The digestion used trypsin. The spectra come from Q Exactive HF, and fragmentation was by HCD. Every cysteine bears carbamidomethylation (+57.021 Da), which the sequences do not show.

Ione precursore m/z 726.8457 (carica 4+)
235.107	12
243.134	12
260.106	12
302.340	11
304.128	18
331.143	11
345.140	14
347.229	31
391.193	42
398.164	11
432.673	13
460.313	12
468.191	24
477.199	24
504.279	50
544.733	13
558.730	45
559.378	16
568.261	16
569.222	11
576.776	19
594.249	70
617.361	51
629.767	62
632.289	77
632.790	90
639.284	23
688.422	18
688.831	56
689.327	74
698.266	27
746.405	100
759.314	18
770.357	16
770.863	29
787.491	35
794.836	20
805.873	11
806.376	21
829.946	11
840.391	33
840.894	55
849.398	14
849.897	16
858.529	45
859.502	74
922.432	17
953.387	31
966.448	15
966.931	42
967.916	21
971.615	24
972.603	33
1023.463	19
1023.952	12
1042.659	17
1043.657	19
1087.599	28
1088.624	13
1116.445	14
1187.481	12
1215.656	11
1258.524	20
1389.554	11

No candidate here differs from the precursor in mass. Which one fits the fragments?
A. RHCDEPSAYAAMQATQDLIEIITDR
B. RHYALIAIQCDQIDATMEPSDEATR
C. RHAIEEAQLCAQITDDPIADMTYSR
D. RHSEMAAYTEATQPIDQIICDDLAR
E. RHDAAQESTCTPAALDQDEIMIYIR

RHCDEPSAYAAMQATQDLIEIITDR, listed as A.

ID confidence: very high
Annotation: 235.107 [int(AY)], 243.134 [int(IE)], 260.106 [int(MQ)], 331.143 [int(AMQ)], 345.140 [int(TQD)], 391.193 [y3], 398.164 [b6^2], 432.673 [b7-H2O^2], 468.191 [b8-H2O^2], 477.199 [b8^2], 504.279 [y4], 558.730 [b9^2], 569.222 [b4], 594.249 [b10^2], 617.361 [y5], 629.767 [b11^2], 698.266 [b5], 746.405 [y6], 759.314 [b13^2], 794.836 [b14^2], 953.387 [b8], 1087.599 [y9], 1116.445 [b9], 1187.481 [b10], 1215.656 [y10], 1258.524 [b11], 1389.554 [b12]
Further peaks fit a co-eluting peptide: TREDHPDVANQLYASYAIAVEVLSLK (4+, m/z 726.38): 347.229 [y3], 460.313 [y4], 559.378 [y5], 639.284 [b5], 688.422 [y6], 787.491 [y7], 858.529 [y8], 971.615 [y9]